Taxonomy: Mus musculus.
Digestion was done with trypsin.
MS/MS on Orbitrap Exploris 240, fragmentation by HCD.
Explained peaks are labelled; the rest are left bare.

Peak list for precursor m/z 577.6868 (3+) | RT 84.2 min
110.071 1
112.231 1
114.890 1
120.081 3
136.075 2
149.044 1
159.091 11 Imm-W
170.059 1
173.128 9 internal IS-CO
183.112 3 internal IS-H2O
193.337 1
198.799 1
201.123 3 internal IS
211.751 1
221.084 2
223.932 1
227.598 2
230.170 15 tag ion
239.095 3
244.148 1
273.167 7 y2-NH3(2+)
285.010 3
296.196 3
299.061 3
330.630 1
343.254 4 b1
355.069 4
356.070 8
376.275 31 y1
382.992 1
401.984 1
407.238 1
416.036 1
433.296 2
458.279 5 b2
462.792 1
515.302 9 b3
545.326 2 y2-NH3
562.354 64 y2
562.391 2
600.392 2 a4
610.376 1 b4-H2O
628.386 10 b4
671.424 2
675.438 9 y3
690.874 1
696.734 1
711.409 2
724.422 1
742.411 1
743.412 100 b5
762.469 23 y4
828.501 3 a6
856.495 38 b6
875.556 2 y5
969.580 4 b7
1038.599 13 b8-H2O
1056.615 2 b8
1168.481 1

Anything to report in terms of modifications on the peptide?
Yes. Reportable: a TMT 6/10/11-plex tag on the N-terminus and a TMT 6/10/11-plex tag on K11.

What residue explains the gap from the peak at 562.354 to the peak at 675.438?
With a residue mass of 113.084, leucine or isoleucine (L/I) matches the gap of 113.084.

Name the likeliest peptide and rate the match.
[TMT6plex]-LDGLDLISIWK[TMT6plex]
Posterior probability: 99%

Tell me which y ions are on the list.
y1, y2, y3, y4 and y5.

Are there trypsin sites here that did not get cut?
Missed sites: 0.

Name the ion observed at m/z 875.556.
That's y5 at m/z 875.556, in other words the last 5 residues (ISIWK), charge 1+.